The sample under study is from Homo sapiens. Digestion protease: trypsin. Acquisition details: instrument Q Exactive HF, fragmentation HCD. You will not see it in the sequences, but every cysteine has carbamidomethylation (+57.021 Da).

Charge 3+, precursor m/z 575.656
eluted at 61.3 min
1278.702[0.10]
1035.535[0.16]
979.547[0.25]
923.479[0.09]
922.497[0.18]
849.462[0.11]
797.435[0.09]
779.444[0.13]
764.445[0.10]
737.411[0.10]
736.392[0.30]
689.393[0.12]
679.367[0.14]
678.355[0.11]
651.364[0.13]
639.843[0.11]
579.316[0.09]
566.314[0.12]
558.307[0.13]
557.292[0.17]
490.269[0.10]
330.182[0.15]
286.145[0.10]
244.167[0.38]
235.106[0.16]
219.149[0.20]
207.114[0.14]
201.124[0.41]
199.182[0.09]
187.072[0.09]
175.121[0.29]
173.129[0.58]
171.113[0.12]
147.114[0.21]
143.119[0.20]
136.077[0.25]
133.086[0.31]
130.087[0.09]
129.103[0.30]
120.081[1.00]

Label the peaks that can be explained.
147.114: y1 +K; 244.167: y2 +P; 922.497: y7; 979.547: y8 +G; 490.269: y8++; 1278.702: y11 +GEL; 639.843: y11++; 689.393: y12++ +V; 201.124: b2 +LS; 129.103: y1-H2O; 130.087: y1-NH3; 797.435: y14-H2O++; 330.182: b3-H2O; 173.129: a2; 143.119: internal-LG-CO; 171.113: internal-LG; 187.072: internal-GE; 120.081: immonium F

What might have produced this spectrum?
- LSFVGELGWELHIPK - firm

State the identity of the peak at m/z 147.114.
The ion y1 gives the peak at m/z 147.114; it corresponds to the last residue (K), charge 1+.